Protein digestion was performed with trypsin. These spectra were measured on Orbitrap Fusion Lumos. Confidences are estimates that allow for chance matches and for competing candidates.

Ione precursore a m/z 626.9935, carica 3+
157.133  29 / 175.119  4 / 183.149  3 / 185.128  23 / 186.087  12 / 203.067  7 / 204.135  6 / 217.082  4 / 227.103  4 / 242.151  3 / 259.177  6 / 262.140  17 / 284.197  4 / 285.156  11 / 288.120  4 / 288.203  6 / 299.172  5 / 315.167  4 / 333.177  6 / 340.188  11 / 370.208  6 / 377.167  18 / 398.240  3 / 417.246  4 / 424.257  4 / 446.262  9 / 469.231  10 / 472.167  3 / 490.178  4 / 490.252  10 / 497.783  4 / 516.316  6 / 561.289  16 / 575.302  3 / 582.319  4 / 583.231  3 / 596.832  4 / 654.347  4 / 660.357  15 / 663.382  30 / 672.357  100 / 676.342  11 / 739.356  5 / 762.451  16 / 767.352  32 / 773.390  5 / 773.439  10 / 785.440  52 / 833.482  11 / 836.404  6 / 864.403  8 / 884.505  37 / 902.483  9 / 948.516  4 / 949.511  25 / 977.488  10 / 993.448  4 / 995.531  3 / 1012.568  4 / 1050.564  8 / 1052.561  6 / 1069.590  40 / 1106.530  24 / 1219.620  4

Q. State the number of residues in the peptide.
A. Its length is 17 residues.

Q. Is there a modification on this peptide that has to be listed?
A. Yes, this peptide has carbamidomethylation on C7 and deamidation on N15.

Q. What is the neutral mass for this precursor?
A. The m/z less the proton mass (1.00728), all multiplied by 3, is 1877.959 Da.

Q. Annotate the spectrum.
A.
* 157.13 = a2
* 185.13 = b2
* 262.14 = y2
* 284.20 = b3
* 340.19 = internal PLE
* 377.17 = y3
* 490.25 = y4
* 561.29 = y5
* 660.36 = y6
* 739.36 = a7
* 767.35 = b7
* 773.44 = y7
* 836.40 = a8
* 864.40 = b8
* 902.48 = y8
* 977.49 = b9
* 1106.53 = b10
* 1219.62 = b11

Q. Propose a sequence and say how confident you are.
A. IAVEHGC(cam)PLEIVAIN(deam)DK
Certainty: 98%
Not ruled out: none found

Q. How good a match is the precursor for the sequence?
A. Theoretical m/z 626.9925; mass error +1.6 ppm.